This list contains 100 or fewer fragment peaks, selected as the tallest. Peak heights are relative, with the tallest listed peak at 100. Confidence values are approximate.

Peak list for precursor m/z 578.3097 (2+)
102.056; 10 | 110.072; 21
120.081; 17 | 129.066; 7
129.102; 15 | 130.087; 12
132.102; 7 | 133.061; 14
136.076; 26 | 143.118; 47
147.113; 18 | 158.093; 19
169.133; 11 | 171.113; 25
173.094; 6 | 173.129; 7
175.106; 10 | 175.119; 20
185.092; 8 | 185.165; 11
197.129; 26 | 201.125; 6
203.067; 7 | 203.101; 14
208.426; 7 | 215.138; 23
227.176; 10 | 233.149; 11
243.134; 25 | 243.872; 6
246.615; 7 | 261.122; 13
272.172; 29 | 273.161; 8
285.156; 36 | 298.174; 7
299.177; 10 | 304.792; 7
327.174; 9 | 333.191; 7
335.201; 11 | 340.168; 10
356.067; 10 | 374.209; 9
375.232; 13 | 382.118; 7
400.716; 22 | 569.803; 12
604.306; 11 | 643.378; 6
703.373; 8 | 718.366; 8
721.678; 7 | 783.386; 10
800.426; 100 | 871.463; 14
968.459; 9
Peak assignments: y1 (175.119); y3 (375.232); y5 (604.306); y6 (703.373); y7 (800.426); y7 2+ (400.716); y8 (871.463); b2 (171.113); b3 (285.156); y1-NH3 (158.093); a2 (143.118)
Call: GLNAPVNDLSR
Assignment confidence: almost certain
Calculated mass: 1154.6044 Da
Share of listed intensity explained: 37%
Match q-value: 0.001
Observed mass: 1154.605 Da
Peptide ends: one end was not made by the enzyme
Order taken from the database: G1-L2, N7-D8, L9-S10

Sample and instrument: Digestion was done with trypsin. Acquisition details: instrument Q Exactive HF, fragmentation HCD.